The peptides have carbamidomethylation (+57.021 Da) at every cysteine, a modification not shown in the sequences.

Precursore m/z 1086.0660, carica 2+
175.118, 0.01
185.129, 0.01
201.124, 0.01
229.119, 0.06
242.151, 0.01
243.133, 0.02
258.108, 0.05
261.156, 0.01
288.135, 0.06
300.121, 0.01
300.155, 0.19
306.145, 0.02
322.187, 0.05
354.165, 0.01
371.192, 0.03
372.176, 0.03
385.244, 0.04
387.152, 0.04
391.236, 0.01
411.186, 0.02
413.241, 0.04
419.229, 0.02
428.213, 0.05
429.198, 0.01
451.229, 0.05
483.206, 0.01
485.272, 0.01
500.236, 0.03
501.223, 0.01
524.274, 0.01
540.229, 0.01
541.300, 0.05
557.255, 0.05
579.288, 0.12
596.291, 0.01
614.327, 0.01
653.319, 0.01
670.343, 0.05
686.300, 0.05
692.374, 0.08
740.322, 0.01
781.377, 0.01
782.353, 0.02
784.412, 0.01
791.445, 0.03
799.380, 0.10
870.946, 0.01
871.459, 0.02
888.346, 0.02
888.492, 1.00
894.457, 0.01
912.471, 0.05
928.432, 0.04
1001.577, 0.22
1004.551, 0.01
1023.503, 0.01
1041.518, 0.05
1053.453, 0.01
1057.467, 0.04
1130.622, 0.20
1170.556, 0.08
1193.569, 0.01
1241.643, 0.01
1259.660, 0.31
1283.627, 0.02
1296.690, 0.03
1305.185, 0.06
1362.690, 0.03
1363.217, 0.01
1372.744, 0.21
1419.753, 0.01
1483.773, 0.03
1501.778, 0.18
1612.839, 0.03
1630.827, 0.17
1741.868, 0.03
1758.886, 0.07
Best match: IDALQEELEEIPVIQEFR (near certain, 99%)
Modified residues: none | Molecular formula: C97H155N23O33 | Calculated monoisotopic mass: 2170.1158 Da | Mass error: +0.8 ppm | Cleavages seen: 16 of 17 | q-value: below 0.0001 | Protein match: Uncharacterized protein YmcA (ymcA, O31779) | Location: 75-92 | Observed mass: 2170.117 Da | Order not fixed by the main ion series: I1-D2
Explained peaks:
  175.12 y(1)+
  185.13 internal AL
  201.12 a(2)+
  229.12 b(2)+
  242.15 internal LQ
  243.13 internal EL
  258.11 internal QE
  300.16 b(3)+
  322.19 y(2)+
  354.17 internal EEL-H2O
  371.19 internal LQE
  372.18 internal EEL
  385.24 a(4)+
  387.15 internal QEE
  413.24 b(4)+
  428.21 internal DALQ
  451.23 y(3)+
  500.24 internal LQEE
  524.27 b(5)-NH3+
  541.30 b(5)+
  579.29 y(4)+
  653.32 b(6)-NH3+
  670.34 b(6)+
  692.37 y(5)+
  781.38 b(7)-H2O+
  782.35 b(7)-NH3+
  791.45 y(6)+
  799.38 b(7)+
  870.95 y(14)-H2O++
  871.46 y(7)-NH3+
  888.49 y(7)+
  894.46 b(8)-H2O+
  912.47 b(8)+
  1001.58 y(8)+
  1023.50 b(9)-H2O+
  1041.52 b(9)+
  1130.62 y(9)+
  1170.56 b(10)+
  1241.64 y(10)-H2O+
  1259.66 y(10)+
  1283.63 b(11)+
  1362.69 b(12)-H2O+
  1372.74 y(11)+
  1483.77 y(12)-H2O+
  1501.78 y(12)+
  1612.84 y(13)-H2O+
  1630.83 y(13)+
  1741.87 y(14)-NH3+
  1758.89 y(14)+

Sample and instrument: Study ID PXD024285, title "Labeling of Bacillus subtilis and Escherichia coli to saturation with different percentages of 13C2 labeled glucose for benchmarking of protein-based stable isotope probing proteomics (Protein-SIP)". Species listed for the study: Escherichia coli and Bacillus subtilis subsp. subtilis 6051-HGW. Conditions of this sample: strain: ATCC 6051; material: cells; medium: Bacillus minimal medium with glucose; treatment: glucose-2-13C labeling; dose: 0% 13C2 glucose (natural abundance). Proteolysis: trypsin. Spectra were recorded on Q Exactive Plus using HCD fragmentation.